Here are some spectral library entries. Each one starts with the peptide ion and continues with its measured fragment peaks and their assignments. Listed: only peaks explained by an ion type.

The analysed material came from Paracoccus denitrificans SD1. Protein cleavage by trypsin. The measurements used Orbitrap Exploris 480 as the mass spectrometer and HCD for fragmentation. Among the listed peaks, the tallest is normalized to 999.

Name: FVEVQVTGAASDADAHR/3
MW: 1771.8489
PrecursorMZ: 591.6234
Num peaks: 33
159.076 85 internal TG
175.119 339 y1
183.113 161 internal VT-H2O
200.139 265 internal VQ-CO
201.124 151 internal VT
211.108 109 internal VE-H2O
219.149 999 a2
228.134 256 internal VQ
229.118 138 internal VE
230.113 74 internal TGA
247.144 393 b2
327.200 33 internal VQV
329.180 34 internal QVT
339.166 191 internal EVQ-H2O
357.177 263 internal EVQ
376.187 208 b3
383.216 206 y3
456.244 30 internal VEVQ
475.254 37 b4
485.719 74 y10++
498.239 91 y4
536.243 101 y11++
569.282 224 y5
585.776 83 y12++
640.800 44 y13-H2O++
641.296 110 y13-NH3++
684.304 219 y6
771.335 428 y7
842.374 315 y8
913.410 99 y9
970.432 397 y10
1071.481 568 y11
1170.551 155 y12
Certainty: 0.99

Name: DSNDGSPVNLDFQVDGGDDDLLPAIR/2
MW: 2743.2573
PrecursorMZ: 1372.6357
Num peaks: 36
228.133 20 internal NL
288.203 72 y2
311.171 124 internal PVN
359.240 24 y3
424.256 71 internal PVNL
456.293 999 y4
539.281 133 internal PVNLD
558.178 76 b6-H2O
559.165 32 b6-NH3
569.377 173 y5
576.188 88 b6
682.463 151 y6
686.353 17 internal PVNLDF
754.306 25 b8-H2O
755.287 61 b8-NH3
772.313 76 b8
797.485 78 y7
886.353 19 b9
912.513 68 y8
982.420 22 b10-NH3
999.438 90 b10
1084.559 62 y10
1085.043 95 y20++
1085.553 169 y20++ iso1
1141.584 351 y11
1256.611 470 y12
1355.684 268 y13
1466.710 98 y14-NH3
1483.750 144 y14
1488.663 24 b14
1630.801 192 y15
1745.839 355 y16
1858.920 147 y17
1955.931 29 y18-NH3
1972.961 282 y18
2169.068 127 y20
Certainty: 0.99

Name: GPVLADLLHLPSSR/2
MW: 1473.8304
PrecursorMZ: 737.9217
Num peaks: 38
110.072 144 immonium H
127.087 240 a2
155.082 596 b2
157.134 72 internal LA-CO
169.133 135 internal PV-CO
175.119 144 y1
185.128 73 internal LA
197.129 72 internal PV
201.123 113 internal DL-CO
226.155 260 a3
229.118 84 internal DL
236.140 91 b3-H2O
254.150 672 b3
300.155 163 internal LAD
339.240 243 a4
367.234 184 b4
410.276 159 a5
413.238 74 internal LADL
438.272 119 b5
446.236 999 y4
535.288 98 b6-H2O
553.300 167 b6
554.806 121 y10++
559.320 542 y5
611.352 349 y11++
666.381 160 b7
696.379 962 y6
728.917 84 precursor-H2O++
779.465 105 b8
809.464 523 y7
916.520 271 b9
922.547 374 y8
1001.611 85 a10
1029.611 336 b10
1037.573 705 y9
1108.611 986 y10
1221.697 505 y11
1320.770 125 y12
Certainty: 0.99

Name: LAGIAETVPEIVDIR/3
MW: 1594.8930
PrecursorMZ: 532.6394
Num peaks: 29
143.118 37 internal GI-CO
157.134 130 a2
171.114 30 internal GI
175.119 127 y1
185.129 105 b2
199.108 173 internal PE-CO
201.087 46 internal AE
201.123 42 internal TV
227.102 401 internal PE
242.150 99 b3
243.135 28 internal EI
288.203 782 y2
302.134 34 internal AET
313.190 30 internal AGIA
314.172 47 internal IAE
327.240 51 a4
340.188 107 internal PEI
355.234 29 b4
403.232 123 y3
421.242 429 y7++
426.272 26 b5
502.298 180 y4
554.282 200 internal PEIVD
555.311 28 b6
615.381 381 y5
638.353 146 b7-H2O
656.359 46 b7
744.428 255 y6
841.477 999 y7
Certainty: 0.99